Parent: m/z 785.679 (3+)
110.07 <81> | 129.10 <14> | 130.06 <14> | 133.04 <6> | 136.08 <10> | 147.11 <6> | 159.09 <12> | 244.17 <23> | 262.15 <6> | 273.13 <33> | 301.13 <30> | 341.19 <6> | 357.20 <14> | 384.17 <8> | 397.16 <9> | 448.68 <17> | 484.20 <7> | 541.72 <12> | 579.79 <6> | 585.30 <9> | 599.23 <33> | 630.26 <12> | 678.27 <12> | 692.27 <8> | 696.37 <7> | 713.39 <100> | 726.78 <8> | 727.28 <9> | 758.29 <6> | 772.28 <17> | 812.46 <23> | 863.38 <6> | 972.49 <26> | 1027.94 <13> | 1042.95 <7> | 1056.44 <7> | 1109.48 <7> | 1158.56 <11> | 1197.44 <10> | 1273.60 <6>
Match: HYNTNHEADDWC(cam)VPSREPK [very high, 99%]
Chemical formula: C100H143N31O34S
Calculated mass: 2354.0134 Da
Bond coverage: 13 of 18
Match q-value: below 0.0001
Species: Homo sapiens
Stretches of unproven order: N3-N5, P14-E17
Fragment matches:
y1 +K 147.11
y2 +P 244.17
y6 713.39
y6²⁺ 357.20
y7 +V 812.46
y8 +C(cam) 972.49
y9 +W 1158.56
y9²⁺ 579.79
y10 +D 1273.60
y14²⁺ 863.38
y17²⁺ +NTN 1027.94
y18²⁺ +Y 1109.48
b2 +HY 301.13
b5 +NTN 630.26
b6²⁺ +H 384.17
b7²⁺ +E 448.68
b8²⁺ +A 484.20
b9²⁺ +D 541.72
b10²⁺ +D 599.23
b11²⁺ +W 692.27
b12²⁺ +C(cam) 772.28
b17²⁺ 1056.44
y1-H2O 129.10
y6-NH3 696.37
b3-H2O 397.16
a2 273.13
PSR internal 341.19
imm. H 110.07
imm. C(cam) 133.04
imm. Y 136.08
imm. W 159.09

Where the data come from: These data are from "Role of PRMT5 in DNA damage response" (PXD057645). Sample origin: Homo sapiens. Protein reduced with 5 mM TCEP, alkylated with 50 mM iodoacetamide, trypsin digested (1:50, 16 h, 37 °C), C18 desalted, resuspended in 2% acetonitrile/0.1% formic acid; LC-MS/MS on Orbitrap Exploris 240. enzyme=trypsin. The mass spectrometer used was Orbitrap Exploris 240, with HCD as the fragmentation method.